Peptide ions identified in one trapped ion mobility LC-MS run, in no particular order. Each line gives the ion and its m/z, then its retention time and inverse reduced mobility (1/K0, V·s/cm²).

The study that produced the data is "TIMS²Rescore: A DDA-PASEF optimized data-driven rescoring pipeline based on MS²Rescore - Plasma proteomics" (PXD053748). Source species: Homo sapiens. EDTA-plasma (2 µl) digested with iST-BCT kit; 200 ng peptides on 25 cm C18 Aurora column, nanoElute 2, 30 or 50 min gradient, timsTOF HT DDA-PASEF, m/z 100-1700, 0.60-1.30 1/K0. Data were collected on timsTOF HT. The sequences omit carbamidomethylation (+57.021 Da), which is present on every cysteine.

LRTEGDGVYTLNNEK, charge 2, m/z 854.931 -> 1/K0 1.060, RT 16.7 min
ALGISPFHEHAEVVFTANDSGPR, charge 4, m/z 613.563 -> 1/K0 0.951, RT 25.3 min
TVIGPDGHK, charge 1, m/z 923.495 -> 1/K0 1.225, RT 9.9 min
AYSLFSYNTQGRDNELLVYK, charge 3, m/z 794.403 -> 1/K0 0.943, RT 28.8 min
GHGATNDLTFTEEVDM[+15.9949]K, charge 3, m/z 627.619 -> 1/K0 0.813, RT 20.3 min
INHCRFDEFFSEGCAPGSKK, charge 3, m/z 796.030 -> 1/K0 0.983, RT 20.8 min
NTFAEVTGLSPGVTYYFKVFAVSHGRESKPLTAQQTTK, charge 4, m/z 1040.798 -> 1/K0 1.150, RT 31.0 min
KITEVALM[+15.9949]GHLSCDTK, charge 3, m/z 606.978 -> 1/K0 0.873, RT 17.7 min
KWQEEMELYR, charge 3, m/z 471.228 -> 1/K0 0.747, RT 21.1 min
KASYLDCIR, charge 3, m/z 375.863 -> 1/K0 0.688, RT 17.5 min
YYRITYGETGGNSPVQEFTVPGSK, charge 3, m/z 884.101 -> 1/K0 0.957, RT 26.0 min
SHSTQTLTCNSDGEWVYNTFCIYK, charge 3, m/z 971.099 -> 1/K0 1.010, RT 29.7 min
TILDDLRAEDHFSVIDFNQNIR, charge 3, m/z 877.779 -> 1/K0 0.997, RT 31.7 min
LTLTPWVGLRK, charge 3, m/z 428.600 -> 1/K0 0.771, RT 27.8 min
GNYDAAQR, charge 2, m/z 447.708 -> 1/K0 0.751, RT 7.9 min
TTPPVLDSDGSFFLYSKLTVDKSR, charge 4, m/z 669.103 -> 1/K0 0.920, RT 30.5 min
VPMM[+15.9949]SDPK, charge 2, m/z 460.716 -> 1/K0 0.793, RT 10.8 min
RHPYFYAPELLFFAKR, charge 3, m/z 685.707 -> 1/K0 0.945, RT 30.0 min
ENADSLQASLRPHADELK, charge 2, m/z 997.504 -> 1/K0 1.142, RT 19.5 min
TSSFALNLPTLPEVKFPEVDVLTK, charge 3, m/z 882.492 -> 1/K0 1.022, RT 32.8 min
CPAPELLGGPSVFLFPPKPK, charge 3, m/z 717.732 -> 1/K0 1.040, RT 31.9 min
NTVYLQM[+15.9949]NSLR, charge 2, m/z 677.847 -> 1/K0 0.957, RT 19.2 min
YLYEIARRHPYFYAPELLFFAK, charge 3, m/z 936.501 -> 1/K0 1.054, RT 31.7 min
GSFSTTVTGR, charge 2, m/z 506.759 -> 1/K0 0.826, RT 15.4 min
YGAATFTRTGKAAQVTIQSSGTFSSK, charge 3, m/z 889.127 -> 1/K0 1.014, RT 20.7 min
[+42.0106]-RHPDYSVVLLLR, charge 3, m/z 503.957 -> 1/K0 0.805, RT 26.7 min